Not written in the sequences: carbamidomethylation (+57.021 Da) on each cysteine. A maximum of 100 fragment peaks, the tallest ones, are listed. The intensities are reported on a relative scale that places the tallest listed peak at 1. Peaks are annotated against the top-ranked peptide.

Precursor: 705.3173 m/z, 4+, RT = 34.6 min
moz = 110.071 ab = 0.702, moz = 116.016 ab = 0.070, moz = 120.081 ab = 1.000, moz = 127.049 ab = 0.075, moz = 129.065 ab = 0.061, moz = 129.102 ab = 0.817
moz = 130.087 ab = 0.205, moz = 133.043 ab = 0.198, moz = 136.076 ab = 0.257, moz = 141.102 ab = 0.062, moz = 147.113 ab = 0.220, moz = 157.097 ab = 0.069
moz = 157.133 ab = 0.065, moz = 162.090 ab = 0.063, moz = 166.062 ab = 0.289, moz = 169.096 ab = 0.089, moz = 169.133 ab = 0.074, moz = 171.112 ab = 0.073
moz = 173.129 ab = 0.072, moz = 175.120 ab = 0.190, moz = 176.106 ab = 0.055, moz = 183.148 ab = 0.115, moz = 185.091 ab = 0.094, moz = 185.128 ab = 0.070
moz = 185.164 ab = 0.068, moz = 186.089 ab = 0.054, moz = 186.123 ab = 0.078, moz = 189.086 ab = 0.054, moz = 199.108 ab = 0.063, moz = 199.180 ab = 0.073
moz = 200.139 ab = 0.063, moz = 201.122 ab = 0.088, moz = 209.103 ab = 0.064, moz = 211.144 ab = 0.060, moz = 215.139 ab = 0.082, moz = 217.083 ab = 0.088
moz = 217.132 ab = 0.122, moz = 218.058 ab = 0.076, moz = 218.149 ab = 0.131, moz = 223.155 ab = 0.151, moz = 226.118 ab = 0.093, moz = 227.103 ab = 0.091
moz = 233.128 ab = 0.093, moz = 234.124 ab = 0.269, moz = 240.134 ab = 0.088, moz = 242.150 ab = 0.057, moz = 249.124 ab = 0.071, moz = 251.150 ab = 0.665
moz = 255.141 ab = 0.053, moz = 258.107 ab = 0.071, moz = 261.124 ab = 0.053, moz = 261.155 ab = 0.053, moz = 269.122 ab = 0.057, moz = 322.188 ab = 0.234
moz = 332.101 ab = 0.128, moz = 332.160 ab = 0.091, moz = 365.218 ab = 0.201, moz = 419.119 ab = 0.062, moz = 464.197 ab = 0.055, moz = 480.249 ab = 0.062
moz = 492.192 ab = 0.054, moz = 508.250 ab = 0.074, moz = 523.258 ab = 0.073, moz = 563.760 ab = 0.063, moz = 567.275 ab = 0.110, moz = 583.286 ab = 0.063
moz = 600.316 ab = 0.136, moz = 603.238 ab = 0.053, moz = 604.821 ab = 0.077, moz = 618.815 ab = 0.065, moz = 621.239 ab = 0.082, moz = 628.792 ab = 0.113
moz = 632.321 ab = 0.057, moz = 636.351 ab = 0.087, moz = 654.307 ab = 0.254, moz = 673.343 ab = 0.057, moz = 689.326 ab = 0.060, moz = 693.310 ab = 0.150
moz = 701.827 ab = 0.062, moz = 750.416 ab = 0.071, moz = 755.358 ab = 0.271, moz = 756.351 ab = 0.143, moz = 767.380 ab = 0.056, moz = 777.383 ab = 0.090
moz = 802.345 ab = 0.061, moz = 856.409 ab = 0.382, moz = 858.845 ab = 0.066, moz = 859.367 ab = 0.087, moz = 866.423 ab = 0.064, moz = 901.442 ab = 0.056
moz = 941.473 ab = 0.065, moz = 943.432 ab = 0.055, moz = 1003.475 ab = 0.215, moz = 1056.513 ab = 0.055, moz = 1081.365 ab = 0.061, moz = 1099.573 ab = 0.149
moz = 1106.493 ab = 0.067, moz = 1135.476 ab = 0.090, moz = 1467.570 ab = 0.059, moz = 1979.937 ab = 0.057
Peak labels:
| m/z | ion |
|---|---|
| 110.07 | imm H |
| 120.08 | imm F |
| 129.07 | int AG |
| 129.10 | y_1-H2O |
| 130.09 | y_1-NH3 |
| 133.04 | imm C(cam) |
| 147.11 | y_1 |
| 189.09 | int TS |
| 200.14 | y_2-H2O |
| 201.12 | y_2-NH3 |
| 209.10 | int HA |
| 218.06 | int CG |
| 218.15 | y_2 |
| 223.16 | a_2 |
| 249.12 | int FT |
| 251.15 | b_2 |
| 258.11 | int AGE |
| 322.19 | b_3 |
| 332.10 | int CGN |
| 332.16 | int PFS |
| 365.22 | y_3 |
| 480.25 | y_4 |
| 492.19 | int PFSC |
| 508.25 | b_5 |
| 567.28 | y_5 |
| 628.79 | b_11++ |
| 636.35 | b_6 |
| 654.31 | y_6 |
| 693.31 | b_12++ |
| 755.36 | y_7 |
| 856.41 | y_8 |
| 858.85 | b_15++ |
| 1003.48 | y_9 |
Best match: IHAGEKPFSCEECGNVFTTSSDFAK (confidence 0.99)
Modifications: only the fixed ones
Elemental formula: C121H180N32O42S2
Precursor mass error: +0.9 ppm
Bonds covered: 16 of 24
Order not fixed by the main ion series: I1-H2, G4-E5, P7-E11, C13-N15

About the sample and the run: Experimental condition: run type: standard. The spectra were recorded with HCD fragmentation. Sample: chemically synthesised peptides.